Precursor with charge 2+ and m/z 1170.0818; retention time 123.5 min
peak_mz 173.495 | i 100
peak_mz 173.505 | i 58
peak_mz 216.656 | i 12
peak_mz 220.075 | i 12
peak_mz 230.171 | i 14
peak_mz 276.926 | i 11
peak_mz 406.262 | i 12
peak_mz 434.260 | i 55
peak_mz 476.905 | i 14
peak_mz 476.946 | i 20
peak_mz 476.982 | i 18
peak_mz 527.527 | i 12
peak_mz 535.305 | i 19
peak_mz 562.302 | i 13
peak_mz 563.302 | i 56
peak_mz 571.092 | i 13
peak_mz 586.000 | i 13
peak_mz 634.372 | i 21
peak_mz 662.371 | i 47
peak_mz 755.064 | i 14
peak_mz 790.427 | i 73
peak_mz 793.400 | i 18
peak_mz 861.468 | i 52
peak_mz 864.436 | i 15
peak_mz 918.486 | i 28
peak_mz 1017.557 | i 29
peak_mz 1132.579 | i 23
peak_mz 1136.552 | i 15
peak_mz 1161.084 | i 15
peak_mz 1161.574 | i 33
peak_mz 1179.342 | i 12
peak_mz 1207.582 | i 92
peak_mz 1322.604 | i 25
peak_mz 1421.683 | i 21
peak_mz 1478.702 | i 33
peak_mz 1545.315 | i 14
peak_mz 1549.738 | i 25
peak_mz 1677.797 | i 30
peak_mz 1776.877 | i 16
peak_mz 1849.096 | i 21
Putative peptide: (tmtpro)-EEVQAGVDAANSAAQQYQR
Match confidence: 99%
Theoretical neutral mass: 2338.1474 Da | Precursor error: +0.7 ppm | Bond coverage: 11 of 18 | Stretches of unproven order: A10-S12, A14-R19
Peak labels:
peak_mz 173.495 | i 100 | assignment n/a
peak_mz 173.505 | i 58 | assignment n/a
peak_mz 216.656 | i 12 | assignment n/a
peak_mz 220.075 | i 12 | assignment n/a
peak_mz 230.171 | i 14 | assignment n/a
peak_mz 276.926 | i 11 | assignment n/a
peak_mz 406.262 | i 12 | assignment a1
peak_mz 434.260 | i 55 | assignment b1
peak_mz 476.905 | i 14 | assignment n/a
peak_mz 476.946 | i 20 | assignment n/a
peak_mz 476.982 | i 18 | assignment n/a
peak_mz 527.527 | i 12 | assignment n/a
peak_mz 535.305 | i 19 | assignment a2
peak_mz 562.302 | i 13 | assignment n/a
peak_mz 563.302 | i 56 | assignment b2
peak_mz 571.092 | i 13 | assignment n/a
peak_mz 586.000 | i 13 | assignment n/a
peak_mz 634.372 | i 21 | assignment a3
peak_mz 662.371 | i 47 | assignment b3
peak_mz 755.064 | i 14 | assignment n/a
peak_mz 790.427 | i 73 | assignment b4
peak_mz 793.400 | i 18 | assignment y6
peak_mz 861.468 | i 52 | assignment b5
peak_mz 864.436 | i 15 | assignment y7
peak_mz 918.486 | i 28 | assignment b6
peak_mz 1017.557 | i 29 | assignment b7
peak_mz 1132.579 | i 23 | assignment b8
peak_mz 1136.552 | i 15 | assignment y10
peak_mz 1161.084 | i 15 | assignment precursor-H2O++
peak_mz 1161.574 | i 33 | assignment precursor-NH3++
peak_mz 1179.342 | i 12 | assignment n/a
peak_mz 1207.582 | i 92 | assignment y11
peak_mz 1322.604 | i 25 | assignment y12
peak_mz 1421.683 | i 21 | assignment y13
peak_mz 1478.702 | i 33 | assignment y14
peak_mz 1545.315 | i 14 | assignment n/a
peak_mz 1549.738 | i 25 | assignment y15
peak_mz 1677.797 | i 30 | assignment y16
peak_mz 1776.877 | i 16 | assignment y17
peak_mz 1849.096 | i 21 | assignment n/a

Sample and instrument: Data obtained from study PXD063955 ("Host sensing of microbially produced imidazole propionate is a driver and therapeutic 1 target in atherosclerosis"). Source species: Mus musculus. Protease used: trypsin. Spectra were recorded on Orbitrap Fusion using HCD fragmentation.